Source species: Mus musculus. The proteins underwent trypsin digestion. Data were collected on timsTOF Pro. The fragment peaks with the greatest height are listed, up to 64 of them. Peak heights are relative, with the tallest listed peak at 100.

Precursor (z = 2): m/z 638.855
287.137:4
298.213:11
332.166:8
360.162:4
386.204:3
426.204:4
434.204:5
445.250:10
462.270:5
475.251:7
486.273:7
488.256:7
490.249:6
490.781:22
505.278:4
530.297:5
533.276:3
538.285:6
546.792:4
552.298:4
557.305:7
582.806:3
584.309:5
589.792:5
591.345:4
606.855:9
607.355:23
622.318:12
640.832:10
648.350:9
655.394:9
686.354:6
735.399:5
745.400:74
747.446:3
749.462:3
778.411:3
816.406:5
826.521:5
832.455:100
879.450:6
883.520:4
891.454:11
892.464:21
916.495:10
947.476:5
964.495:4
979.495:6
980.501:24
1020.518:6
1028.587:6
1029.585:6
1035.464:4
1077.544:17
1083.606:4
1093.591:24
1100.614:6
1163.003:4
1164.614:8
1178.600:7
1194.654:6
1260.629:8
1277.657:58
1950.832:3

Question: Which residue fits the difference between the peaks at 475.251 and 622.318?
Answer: For a gap of 147.067, the match is phenylalanine (F), with residue mass 147.068.

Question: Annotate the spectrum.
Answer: y4 (475.251), y5 (622.318), y6 (735.399), y7 (832.455), y8 (979.495), y8 2+ (490.249), y9 2+ (546.792), b3 (298.213), b4 (445.250), b6 (655.394), y9-NH3 2+ (538.285), p-CH4SO 2+ (606.855), int. ALM[Oxidation] (332.166), int. PLFQ (486.273), int. PLFQA (557.305), int. PLFQAE (686.354)

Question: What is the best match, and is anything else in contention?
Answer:
1. IALM[Oxidation]PLFQAEK (confident, 99%)
Probable second peptide in the scan: VTGQFPWSSLR (2+), giving b4 (386.204), y4 (462.270), b5 (533.276), y5 (648.350), y6 (745.400), b7 (816.406), y7 (892.464), y9 (1077.544), y10 (1178.600)